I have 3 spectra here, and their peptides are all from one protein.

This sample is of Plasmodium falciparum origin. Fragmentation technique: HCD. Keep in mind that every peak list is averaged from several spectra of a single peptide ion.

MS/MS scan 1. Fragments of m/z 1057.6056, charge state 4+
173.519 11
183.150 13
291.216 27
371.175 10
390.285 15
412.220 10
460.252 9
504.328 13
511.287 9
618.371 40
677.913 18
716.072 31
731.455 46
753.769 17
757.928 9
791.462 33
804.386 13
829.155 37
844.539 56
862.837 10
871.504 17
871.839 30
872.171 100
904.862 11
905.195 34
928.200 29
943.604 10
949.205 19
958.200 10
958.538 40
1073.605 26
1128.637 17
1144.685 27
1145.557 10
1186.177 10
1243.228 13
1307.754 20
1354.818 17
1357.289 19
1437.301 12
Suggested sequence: (+144.10)-VSESQELIDLVK(+144.10)EK(+144.10)DILLEVC(+57.02)PISNVLLNNVK(+144.10)
Confidence: confident, 99%
Close rivals: n/a
Marked peaks: b19+++ (872.17); y6 (844.54); y5 (731.46); y4 (618.37); b21+++ (958.54); b18+++ (829.16); b20+++ (905.20); b17+++ (791.46); b15+++ (716.07); y1 (291.22); y9 (1144.69); b15++ (1073.61); b19++ (1307.75); b20++ (1357.29); y11++ (677.91); b16+++ (753.77); b26+++ (1128.64); y11 (1354.82); y2 (390.29); y3 (504.33); b18++ (1243.23); b6 (804.39); b21++ (1437.30); int. PISN (412.22); y7 (943.60); int. C(+57.02)PI (371.18); b3 (460.25); y12++ (757.93); int. PISNV (511.29)

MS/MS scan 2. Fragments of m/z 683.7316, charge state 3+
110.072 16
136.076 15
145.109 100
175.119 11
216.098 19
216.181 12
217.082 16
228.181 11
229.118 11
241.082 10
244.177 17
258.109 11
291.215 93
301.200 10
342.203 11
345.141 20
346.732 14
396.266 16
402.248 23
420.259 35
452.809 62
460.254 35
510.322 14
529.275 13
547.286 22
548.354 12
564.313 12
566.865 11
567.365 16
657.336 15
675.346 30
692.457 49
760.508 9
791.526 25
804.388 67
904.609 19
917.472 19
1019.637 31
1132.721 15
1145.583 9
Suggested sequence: (+144.10)-VSESQELIDLVK(+144.10)EK(+144.10)
Confidence: confident, 99%
Close rivals: n/a
Marked peaks: tag ion (145.11); y1 (291.22); b6 (804.39); y5++ (452.81); y3 (692.46); y2 (420.26); b3 (460.25); y6 (1019.64); b5 (675.35); y4 (791.53); y2-H2O (402.25); b4 (547.29); int. ESQ (345.14); int. SQ (216.10); y5 (904.61); b7 (917.47); b1 (244.18); y4++ (396.27); int. SE (217.08); y7 (1132.72); b5-H2O (657.34); y6++ (510.32); y3++ (346.73); b4-H2O (529.28); a1 (216.18); int. QE (258.11); int. ID (229.12); y7++ (566.87); int. LID (342.20); b9 (1145.58)

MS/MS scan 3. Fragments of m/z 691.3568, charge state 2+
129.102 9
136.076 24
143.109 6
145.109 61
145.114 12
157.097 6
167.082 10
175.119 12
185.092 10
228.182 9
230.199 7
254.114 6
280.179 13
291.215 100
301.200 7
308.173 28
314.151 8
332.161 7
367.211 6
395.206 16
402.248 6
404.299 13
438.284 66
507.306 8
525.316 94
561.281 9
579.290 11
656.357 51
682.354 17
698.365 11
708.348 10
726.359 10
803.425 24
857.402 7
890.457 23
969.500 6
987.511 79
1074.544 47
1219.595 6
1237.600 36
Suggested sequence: (+144.10)-YSPSFMSFK(+144.10)
Confidence: confident, 99%
Close rivals: n/a
Marked peaks: y1 (291.22); y3 (525.32); y7 (987.51); y2 (438.28); tag ion (145.11); y4 (656.36); y8 (1074.54); b1 (308.17); immonium Y (136.08); y5 (803.43); y6 (890.46); parent-H2O++ (682.35); b2 (395.21); a1 (280.18); b4 (579.29); a5 (698.37); b5 (726.36); b5-H2O (708.35); int. SP-H2O (167.08); int. SP (185.09); b4-H2O (561.28); y3-H2O (507.31); int. PSF-H2O (314.15); int. PSF (332.16); b6 (857.40); y7-H2O (969.50); a2 (367.21); int. SP-CO (157.10)

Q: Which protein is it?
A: Adenosine deaminase (ADA, Q8IJA9).

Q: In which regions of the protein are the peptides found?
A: YSPSFMSFK (132-140), VSESQELIDLVKEK (261-274), VSESQELIDLVKEKDILLEVCPISNVLLNNVK (261-292).

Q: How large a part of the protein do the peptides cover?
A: 11% of the protein: 41 of 367 residues.